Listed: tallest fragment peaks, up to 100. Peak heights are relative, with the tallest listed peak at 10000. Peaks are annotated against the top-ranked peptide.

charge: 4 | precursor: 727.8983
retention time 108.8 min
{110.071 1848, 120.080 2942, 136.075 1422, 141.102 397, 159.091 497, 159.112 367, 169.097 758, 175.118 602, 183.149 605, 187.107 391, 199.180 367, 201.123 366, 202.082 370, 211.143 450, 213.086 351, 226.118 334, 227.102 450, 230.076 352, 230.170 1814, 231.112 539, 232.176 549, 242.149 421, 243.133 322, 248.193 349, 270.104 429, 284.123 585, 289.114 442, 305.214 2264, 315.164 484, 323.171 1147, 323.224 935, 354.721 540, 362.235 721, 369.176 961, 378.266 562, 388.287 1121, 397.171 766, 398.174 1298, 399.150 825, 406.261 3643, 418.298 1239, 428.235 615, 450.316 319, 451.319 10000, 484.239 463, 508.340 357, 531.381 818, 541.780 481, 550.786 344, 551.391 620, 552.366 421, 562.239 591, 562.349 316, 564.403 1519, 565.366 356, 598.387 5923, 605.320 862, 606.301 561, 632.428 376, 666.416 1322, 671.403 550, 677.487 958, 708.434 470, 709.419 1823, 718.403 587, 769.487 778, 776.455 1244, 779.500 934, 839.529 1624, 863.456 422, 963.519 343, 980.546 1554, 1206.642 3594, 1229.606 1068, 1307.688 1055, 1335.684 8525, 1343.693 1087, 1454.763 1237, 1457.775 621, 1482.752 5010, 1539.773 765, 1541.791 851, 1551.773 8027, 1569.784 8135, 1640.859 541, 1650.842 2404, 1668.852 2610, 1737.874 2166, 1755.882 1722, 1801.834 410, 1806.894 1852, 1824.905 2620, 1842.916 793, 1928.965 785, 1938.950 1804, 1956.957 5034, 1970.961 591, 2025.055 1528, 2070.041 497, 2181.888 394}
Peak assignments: y1 at 451.319; y2 at 598.387; y4 at 839.529; b4 at 776.455; b6 at 980.546; b8 at 1206.642; b9 at 1335.684; b10 at 1482.752; b11 at 1569.784; b12 at 1668.852; b13 at 1755.882; b14 at 1842.916; b15 at 1956.957; b16 at 2070.041; y3-H2O at 708.434; y3-NH3 at 709.419; b6-NH3 at 963.519; b11-H2O at 1551.773; b12-H2O at 1650.842; b13-H2O at 1737.874; b14-H2O at 1824.905; b15-H2O at 1938.950; a9 at 1307.688; a10 at 1454.763; a11 at 1541.791; a12 at 1640.859; a15 at 1928.965; int(SV-CO) at 159.112; int(SV-H2O) at 169.097; int(SV) at 187.107; int(SN) at 202.082; int(PE) at 227.102; int(IQ) at 242.149; int(SSN) at 289.114; int(SNI) at 315.164; imm(F) at 120.080; whole tag at 305.214
Peptide call: (tmtpro)-SRLDGFPEEFSVSSNIIQFK(tmtpro)
Confidence in the match: almost certain, 99%
Lower-ranked matches: -
Modified residues: a TMTpro tag on the N-terminus and a TMTpro tag on K20
Chemical formula: C120[13C]14H208N28[15N]4O39
Intensity explained: 65%
Organism: Mus musculus
Residues whose order the peaks leave open: S1-D4, G5-F6, P7-E8, I17-Q18

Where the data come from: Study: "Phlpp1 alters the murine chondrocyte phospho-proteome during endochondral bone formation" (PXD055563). Biological source: Mus musculus. Sample details: material: chondrocytes; extract: total protein (unenriched); fraction: 10. The proteins underwent trypsin digestion. Instrument used: Orbitrap Fusion Lumos.